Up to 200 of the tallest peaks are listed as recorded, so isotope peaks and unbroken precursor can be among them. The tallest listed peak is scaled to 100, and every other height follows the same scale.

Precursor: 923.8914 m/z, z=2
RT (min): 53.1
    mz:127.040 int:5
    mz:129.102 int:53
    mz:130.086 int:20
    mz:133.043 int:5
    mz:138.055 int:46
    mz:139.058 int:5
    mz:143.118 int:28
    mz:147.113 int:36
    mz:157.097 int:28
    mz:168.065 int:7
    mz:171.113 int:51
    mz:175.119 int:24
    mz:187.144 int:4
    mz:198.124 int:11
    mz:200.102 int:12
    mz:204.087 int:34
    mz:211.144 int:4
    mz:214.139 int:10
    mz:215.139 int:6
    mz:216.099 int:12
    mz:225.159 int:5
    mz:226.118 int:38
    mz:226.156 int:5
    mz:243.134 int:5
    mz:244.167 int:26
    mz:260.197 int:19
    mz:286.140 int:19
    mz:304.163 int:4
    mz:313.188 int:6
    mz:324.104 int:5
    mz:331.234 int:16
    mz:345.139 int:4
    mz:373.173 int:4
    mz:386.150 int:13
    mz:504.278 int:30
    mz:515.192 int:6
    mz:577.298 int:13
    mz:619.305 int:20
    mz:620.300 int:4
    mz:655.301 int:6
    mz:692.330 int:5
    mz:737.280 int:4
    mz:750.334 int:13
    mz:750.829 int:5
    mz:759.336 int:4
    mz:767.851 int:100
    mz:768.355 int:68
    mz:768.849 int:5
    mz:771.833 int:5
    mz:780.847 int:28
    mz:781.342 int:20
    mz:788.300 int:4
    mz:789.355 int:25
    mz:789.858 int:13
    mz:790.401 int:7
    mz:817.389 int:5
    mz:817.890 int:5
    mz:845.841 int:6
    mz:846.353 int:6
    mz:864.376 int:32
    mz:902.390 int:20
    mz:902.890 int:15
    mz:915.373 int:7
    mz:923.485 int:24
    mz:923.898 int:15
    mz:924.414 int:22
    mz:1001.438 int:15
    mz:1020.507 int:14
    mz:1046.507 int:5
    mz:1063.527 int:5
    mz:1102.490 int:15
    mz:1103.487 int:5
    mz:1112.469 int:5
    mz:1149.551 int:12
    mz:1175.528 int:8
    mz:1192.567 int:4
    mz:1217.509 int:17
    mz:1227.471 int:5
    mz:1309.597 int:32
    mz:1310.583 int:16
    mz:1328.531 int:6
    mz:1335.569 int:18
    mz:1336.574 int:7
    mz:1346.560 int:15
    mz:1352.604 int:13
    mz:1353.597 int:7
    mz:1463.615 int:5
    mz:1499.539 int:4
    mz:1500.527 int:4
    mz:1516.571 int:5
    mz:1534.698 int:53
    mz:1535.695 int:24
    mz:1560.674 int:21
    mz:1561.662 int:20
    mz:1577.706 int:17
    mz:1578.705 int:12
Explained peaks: y1 = 147.113, y2 = 260.197, y3 = 331.234, y5 = 577.298, y6 = 692.330, y8 = 864.376, y9 = 1001.438, y10 = 1102.490, y11 = 1217.509, y12 = 1346.560, y15++ = 845.841, b1 = 157.097, b2 = 286.140, b3 = 373.173, y1-NH3 = 130.086, y7-H2O = 789.355, y12-H2O = 1328.531, b13-NH3 = 1499.539, a1 = 129.102, parent-NH3++ = 915.373, parent++ = 923.898, internal ESQ = 345.139, y10 13C = 1103.487
What it could be:
#1 (carb)-LESQEDTHGDDMDALK [90%]
PTMs: carbamylation on the N-terminus; Monoisotopic mass: 1845.7687 Da; Backbone bonds with an ion: 13 of 15; Residues whose order the peaks leave open: G9-D10, M12-D13

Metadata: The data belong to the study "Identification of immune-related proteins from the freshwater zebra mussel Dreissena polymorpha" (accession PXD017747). The biological material was derived from Dreissena polymorpha. Proteolysis was carried out with trypsin. Spectra were acquired on Q Exactive HF.